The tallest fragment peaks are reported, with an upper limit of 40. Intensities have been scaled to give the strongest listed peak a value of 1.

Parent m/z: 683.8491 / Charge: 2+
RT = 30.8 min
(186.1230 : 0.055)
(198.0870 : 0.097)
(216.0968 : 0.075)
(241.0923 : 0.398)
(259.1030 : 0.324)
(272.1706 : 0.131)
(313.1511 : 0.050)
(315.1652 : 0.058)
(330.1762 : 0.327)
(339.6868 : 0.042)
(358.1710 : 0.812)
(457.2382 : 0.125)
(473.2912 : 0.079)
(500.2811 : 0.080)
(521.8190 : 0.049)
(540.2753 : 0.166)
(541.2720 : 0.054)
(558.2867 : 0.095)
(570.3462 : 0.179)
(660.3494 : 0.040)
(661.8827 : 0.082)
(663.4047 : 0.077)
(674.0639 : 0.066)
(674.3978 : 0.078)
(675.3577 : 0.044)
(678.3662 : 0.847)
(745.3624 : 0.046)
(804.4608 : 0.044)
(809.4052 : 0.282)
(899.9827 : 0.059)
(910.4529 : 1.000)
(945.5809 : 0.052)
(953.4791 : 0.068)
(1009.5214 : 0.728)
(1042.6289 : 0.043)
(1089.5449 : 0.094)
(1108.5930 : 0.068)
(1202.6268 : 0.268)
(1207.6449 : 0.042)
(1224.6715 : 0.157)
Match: [Carbamyl]-TNVVTMPTAHPR
How sure: very strong, 99%
Modifications: carbamylation on the N-terminus
Theoretical neutral mass: 1365.6823 Da
Intensity explained: 73%
Taxon: Homo sapiens
Precursor neutral mass: 1365.684 Da
Residues whose order the peaks leave open: T1-N2, P7-H10, P11-R12
Peak identities: 272.1706 [y2] | 678.3662 [y6] | 339.6868 [y6++] | 809.4052 [y7] | 910.4529 [y8] | 1009.5214 [y9] | 1108.5930 [y10] | 259.1030 [b2] | 358.1710 [b3] | 457.2382 [b4] | 558.2867 [b5] | 660.3494 [y6-H2O] | 241.0923 [b2-H2O] | 540.2753 [b5-H2O] | 330.1762 [a3]

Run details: Source organism: Homo sapiens. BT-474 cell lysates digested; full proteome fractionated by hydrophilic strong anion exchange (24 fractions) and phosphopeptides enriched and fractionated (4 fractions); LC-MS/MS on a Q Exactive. Sample conditions: strain: BT-474; material: cultured breast cancer cells; extract: full proteome, hydrophilic strong anion exchange fractionation; fraction: 1. Proteolysis was carried out with trypsin. Fragment ions were generated by HCD.